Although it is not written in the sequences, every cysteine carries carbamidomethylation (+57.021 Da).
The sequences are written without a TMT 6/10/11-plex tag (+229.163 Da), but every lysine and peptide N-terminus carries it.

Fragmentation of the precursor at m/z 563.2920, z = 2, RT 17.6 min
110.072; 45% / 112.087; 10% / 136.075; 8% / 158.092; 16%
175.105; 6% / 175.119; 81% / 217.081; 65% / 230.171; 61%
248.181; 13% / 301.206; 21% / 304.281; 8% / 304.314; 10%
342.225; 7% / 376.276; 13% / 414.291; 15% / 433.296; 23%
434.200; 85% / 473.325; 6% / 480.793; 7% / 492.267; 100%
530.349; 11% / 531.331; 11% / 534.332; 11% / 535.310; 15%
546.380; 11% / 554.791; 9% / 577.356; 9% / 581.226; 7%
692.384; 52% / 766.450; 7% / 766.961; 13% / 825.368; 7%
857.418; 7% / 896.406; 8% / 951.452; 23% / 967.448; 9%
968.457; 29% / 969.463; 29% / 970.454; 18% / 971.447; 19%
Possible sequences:
1. AIYDSGDR (confidence 95%)
Modified residues: only the fixed ones | Molecular formula: C45[13C]4H77N12[15N]O17 | Calculated monoisotopic mass: 1124.5665 Da | Mass error: +2.6 ppm | Observed mass: 1124.569 Da | Order not fixed by the main ion series: S5-D7
Marked peaks:
- 112.09: R-NH3 immonium
- 136.08: Y immonium
- 158.09: y1-NH3
- 175.12: y1
- 230.17: whole tag
- 301.21: b1
- 414.29: b2
- 434.20: y4
- 577.36: b3
- 692.38: b4
- 825.37: y7
- 951.45: b7

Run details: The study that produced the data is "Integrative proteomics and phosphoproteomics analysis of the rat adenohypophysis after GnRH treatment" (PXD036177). The sample was obtained from Rattus norvegicus. Sample details: material: adenohypophysis; multiplexed conditions: negative control and GnRH (gonadorelin) treated. The protease here was trypsin. Tandem mass spectra were obtained on Q Exactive HF by means of HCD fragmentation.